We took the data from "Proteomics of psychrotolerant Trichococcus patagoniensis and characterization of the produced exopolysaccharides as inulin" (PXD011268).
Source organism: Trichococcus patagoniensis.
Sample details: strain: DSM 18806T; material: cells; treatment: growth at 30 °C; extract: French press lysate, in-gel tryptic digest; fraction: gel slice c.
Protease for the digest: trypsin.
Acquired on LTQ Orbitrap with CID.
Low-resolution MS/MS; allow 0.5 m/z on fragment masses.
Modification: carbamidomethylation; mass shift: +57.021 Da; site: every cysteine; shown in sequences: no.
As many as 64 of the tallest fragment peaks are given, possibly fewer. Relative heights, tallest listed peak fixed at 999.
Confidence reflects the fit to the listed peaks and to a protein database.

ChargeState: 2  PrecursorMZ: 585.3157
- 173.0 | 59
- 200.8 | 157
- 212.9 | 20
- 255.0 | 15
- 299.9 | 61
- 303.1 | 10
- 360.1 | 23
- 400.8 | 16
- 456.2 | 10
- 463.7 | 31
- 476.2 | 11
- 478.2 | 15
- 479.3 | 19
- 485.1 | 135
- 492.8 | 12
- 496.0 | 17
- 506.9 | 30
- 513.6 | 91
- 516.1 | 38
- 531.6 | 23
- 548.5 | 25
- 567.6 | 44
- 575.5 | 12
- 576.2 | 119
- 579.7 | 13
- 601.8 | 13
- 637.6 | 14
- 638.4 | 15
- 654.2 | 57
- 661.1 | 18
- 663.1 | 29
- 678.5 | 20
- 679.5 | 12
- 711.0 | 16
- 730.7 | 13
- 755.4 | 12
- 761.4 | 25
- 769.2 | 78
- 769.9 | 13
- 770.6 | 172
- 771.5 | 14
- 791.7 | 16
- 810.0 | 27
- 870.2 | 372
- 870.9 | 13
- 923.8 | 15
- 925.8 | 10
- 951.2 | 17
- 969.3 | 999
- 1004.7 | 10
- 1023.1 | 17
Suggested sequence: TVVTDFFNVK (prob. 99%)
Mods: none | Calculated monoisotopic mass: 1168.6128 Da | Error: +3.4 ppm | Bonds covered: 6 of 9 | Species: Trichococcus patagoniensis
Fragment matches:
360.1  y3+
506.9  y4+
654.2  y5+
769.2  y6+
870.2  y7+
969.3  y8+
485.1  y8++
200.8  b2+
299.9  b3+
516.1  b5+
663.1  b6+
810.0  b7+
173.0  a2+
576.2  parent-H2O++